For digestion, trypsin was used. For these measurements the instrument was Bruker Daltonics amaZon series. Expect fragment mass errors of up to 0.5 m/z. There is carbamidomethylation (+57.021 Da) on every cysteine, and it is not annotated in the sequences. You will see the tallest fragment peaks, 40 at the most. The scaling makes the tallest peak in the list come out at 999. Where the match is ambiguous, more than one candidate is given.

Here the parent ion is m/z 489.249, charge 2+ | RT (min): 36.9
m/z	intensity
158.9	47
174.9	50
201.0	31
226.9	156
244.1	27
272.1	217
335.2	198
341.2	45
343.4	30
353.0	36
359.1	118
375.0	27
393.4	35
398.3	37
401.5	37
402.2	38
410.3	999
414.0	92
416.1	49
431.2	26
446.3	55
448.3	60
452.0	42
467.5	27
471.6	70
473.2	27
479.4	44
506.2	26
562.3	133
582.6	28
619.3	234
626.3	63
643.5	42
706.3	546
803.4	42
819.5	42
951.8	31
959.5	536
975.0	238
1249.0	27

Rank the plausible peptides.
1) SAISGNLCR (prob. 0.99)

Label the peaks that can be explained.
174.9: y1, 335.2: y2, 448.3: y3, 562.3: y4, 619.3: y5, 706.3: y6, 819.5: y7, 410.3: y7++, 158.9: b2, 272.1: b3, 359.1: b4, 416.1: b5, 643.5: b7, 803.4: b8, 431.2: y3-NH3, 341.2: b4-H2O, 398.3: b5-H2O, 626.3: b7-NH3, 244.1: a3

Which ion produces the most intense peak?
m/z 410.3 corresponds to y7++, i.e. the last 7 residues (ISGNLCR), charge 2+.